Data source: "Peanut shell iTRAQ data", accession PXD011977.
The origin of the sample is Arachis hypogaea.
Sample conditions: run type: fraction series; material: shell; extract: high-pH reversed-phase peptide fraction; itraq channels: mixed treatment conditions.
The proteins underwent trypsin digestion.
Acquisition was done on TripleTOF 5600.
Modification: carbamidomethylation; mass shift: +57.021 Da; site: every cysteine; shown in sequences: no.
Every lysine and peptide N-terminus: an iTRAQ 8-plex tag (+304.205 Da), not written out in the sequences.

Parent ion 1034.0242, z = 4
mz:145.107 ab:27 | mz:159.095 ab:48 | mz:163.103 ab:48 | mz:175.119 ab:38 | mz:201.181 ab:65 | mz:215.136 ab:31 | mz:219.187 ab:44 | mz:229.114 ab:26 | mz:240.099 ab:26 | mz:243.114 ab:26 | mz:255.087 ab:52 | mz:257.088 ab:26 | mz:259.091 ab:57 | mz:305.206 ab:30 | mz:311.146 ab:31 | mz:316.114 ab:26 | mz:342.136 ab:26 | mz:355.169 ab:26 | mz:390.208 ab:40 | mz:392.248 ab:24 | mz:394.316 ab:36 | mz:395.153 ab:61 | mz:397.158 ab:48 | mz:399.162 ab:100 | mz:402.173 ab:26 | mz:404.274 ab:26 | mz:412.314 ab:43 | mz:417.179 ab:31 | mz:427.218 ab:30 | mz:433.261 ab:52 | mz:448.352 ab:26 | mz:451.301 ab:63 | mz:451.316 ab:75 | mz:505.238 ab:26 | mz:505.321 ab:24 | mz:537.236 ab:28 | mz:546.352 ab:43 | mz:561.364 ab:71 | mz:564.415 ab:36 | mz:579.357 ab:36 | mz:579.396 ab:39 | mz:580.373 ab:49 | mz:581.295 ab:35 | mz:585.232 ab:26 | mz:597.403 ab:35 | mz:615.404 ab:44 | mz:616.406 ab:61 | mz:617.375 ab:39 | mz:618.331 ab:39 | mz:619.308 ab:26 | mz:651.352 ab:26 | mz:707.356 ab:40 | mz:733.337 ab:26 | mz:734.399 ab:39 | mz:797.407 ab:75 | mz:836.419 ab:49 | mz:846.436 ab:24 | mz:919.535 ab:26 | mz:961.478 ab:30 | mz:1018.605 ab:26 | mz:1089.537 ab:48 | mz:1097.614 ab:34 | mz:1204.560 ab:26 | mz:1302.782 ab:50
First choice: QLPYLVGNIVEILEMNPEDEAEEDGANIDLDSQR - 0.90
Modifications: only the fixed ones; Formula: C170[13C]7H282N45[15N]O65S; Monoisotopic mass: 4132.0101 Da; Mass error: +13.9 ppm; Bonds covered: 9 of 33; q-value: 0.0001; Observed mass: 4132.068 Da; Residues the ladder does not order: Q1-L2, P3-V6, G7-I9, V10-N27, S32-Q33
What each peak is:
mz:145.107 ab:27 (?) | mz:159.095 ab:48 (?) | mz:163.103 ab:48 (?) | mz:175.119 ab:38 (y1) | mz:201.181 ab:65 (?) | mz:215.136 ab:31 (?) | mz:219.187 ab:44 (?) | mz:229.114 ab:26 (?) | mz:240.099 ab:26 (?) | mz:243.114 ab:26 (?) | mz:255.087 ab:52 (?) | mz:257.088 ab:26 (?) | mz:259.091 ab:57 (?) | mz:305.206 ab:30 (?) | mz:311.146 ab:31 (?) | mz:316.114 ab:26 (?) | mz:342.136 ab:26 (?) | mz:355.169 ab:26 (?) | mz:390.208 ab:40 (y3) | mz:392.248 ab:24 (?) | mz:394.316 ab:36 (?) | mz:395.153 ab:61 (?) | mz:397.158 ab:48 (?) | mz:399.162 ab:100 (?) | mz:402.173 ab:26 (?) | mz:404.274 ab:26 (?) | mz:412.314 ab:43 (?) | mz:417.179 ab:31 (?) | mz:427.218 ab:30 (?) | mz:433.261 ab:52 (?) | mz:448.352 ab:26 (?) | mz:451.301 ab:63 (?) | mz:451.316 ab:75 (?) | mz:505.238 ab:26 (y4) | mz:505.321 ab:24 (?) | mz:537.236 ab:28 (?) | mz:546.352 ab:43 (b2) | mz:561.364 ab:71 (?) | mz:564.415 ab:36 (?) | mz:579.357 ab:36 (?) | mz:579.396 ab:39 (?) | mz:580.373 ab:49 (?) | mz:581.295 ab:35 (?) | mz:585.232 ab:26 (?) | mz:597.403 ab:35 (?) | mz:615.404 ab:44 (a3) | mz:616.406 ab:61 (?) | mz:617.375 ab:39 (?) | mz:618.331 ab:39 (y5) | mz:619.308 ab:26 (?) | mz:651.352 ab:26 (?) | mz:707.356 ab:40 (?) | mz:733.337 ab:26 (y6) | mz:734.399 ab:39 (?) | mz:797.407 ab:75 (?) | mz:836.419 ab:49 (?) | mz:846.436 ab:24 (y7) | mz:919.535 ab:26 (?) | mz:961.478 ab:30 (?) | mz:1018.605 ab:26 (b6) | mz:1089.537 ab:48 (?) | mz:1097.614 ab:34 (?) | mz:1204.560 ab:26 (?) | mz:1302.782 ab:50 (b9)